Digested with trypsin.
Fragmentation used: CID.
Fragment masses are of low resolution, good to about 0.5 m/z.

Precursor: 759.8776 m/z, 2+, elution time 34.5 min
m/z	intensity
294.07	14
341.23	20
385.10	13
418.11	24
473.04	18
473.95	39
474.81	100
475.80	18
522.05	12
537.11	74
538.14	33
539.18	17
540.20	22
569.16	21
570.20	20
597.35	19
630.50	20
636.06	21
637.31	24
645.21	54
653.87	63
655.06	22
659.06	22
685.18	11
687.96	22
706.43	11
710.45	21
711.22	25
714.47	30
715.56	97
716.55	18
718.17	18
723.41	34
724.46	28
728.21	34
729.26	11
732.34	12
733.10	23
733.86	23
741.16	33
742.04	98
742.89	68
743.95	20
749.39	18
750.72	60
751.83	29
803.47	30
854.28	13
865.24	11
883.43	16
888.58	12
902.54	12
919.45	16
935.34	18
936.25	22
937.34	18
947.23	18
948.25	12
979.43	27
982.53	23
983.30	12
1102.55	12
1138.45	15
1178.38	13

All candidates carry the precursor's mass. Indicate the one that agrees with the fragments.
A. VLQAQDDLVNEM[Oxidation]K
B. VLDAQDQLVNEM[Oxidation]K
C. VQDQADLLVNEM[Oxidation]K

The peptide is VLQAQDDLVNEM[Oxidation]K (A). Series b and y, matched ions: 13 for A, 8 for B and 7 for C.

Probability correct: 0.99
Peak assignments: 294.07 = y2 | 341.23 = b3 | 537.11 = y4 | 538.14 = y4 isotope | 540.20 = b5 | 637.31 = b6-H2O | 653.87 = y11++ | 710.45 = y12++ | 732.34 = y6-NH3 | 749.39 = y6 | 750.72 = precursor-H2O++ | 883.43 = b8 | 979.43 = y8 | 982.53 = b9 | 1178.38 = y10